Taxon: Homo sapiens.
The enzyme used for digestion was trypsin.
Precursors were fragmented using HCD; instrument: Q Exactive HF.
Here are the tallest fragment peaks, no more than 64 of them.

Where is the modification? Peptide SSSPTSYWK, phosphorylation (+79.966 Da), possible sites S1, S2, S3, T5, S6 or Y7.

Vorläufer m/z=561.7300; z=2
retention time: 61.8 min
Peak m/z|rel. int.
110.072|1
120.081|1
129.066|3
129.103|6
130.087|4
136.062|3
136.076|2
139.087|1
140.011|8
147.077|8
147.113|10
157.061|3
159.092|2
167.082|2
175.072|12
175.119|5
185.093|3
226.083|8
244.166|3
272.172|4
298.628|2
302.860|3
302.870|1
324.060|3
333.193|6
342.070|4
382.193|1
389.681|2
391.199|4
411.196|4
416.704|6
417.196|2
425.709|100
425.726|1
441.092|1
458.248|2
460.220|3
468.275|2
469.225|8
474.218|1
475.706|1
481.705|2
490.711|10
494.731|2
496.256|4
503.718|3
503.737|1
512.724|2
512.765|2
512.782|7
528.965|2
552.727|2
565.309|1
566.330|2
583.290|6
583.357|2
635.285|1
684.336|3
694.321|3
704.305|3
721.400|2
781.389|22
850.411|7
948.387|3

Localized to S3: SSS(+79.97)PTSYWK. A modification at S3 accounts for b2 at 175.072 and y7 at 948.387, whereas one at S2 does not. S3 accounts for b2 at 175.072 and y7 at 948.387, which S1 cannot do. Fits S3, not T5: b3 at 342.070, y6++ at 391.199 and y6 at 781.389.

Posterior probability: 0.99
Ion assignments: {"y1": 147.113, "y2": 333.193, "y3": 496.256, "y4": 583.290, "y5": 684.336, "y6": 781.389, "y6++": 391.199, "y7": 948.387, "b2": 175.072, "b3": 342.070, "y1-H2O": 129.103, "y1-NH3": 130.087, "y6-H2O++": 382.193, "y7-H3PO4": 850.411, "y7-H3PO4++": 425.709, "y8-H3PO4++": 469.225, "b2-H2O": 157.061, "b3-H2O": 324.060, "a2": 147.077, "parent-H2O++": 552.727, "internal-PTSYW": 635.285, "Imm-Y": 136.076, "Imm-W": 159.092}